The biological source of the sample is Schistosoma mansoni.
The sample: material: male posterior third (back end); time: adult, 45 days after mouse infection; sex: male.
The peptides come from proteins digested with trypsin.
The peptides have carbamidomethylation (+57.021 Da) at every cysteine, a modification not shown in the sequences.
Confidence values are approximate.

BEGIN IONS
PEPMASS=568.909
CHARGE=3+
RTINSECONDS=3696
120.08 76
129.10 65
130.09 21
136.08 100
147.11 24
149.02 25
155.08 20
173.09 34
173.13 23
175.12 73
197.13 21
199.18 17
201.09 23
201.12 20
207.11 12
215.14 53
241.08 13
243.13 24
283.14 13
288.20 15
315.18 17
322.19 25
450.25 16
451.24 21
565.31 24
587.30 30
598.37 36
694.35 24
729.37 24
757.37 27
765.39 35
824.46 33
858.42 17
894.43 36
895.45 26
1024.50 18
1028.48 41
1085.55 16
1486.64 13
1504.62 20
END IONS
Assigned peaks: [(175.12, "y1 +R"), (322.19, "y2 +F"), (1028.48, "y7"), (1504.62, "y10 +EEW[Dioxidation]"), (201.09, "b2 +AE"), (173.09, "a2"), (120.08, "imm(F)"), (136.08, "imm(Y)")]
Peptide matches:
#1 AEEEW[Dioxidation]REYEEFR	very low
Measured neutral mass: 1703.705 Da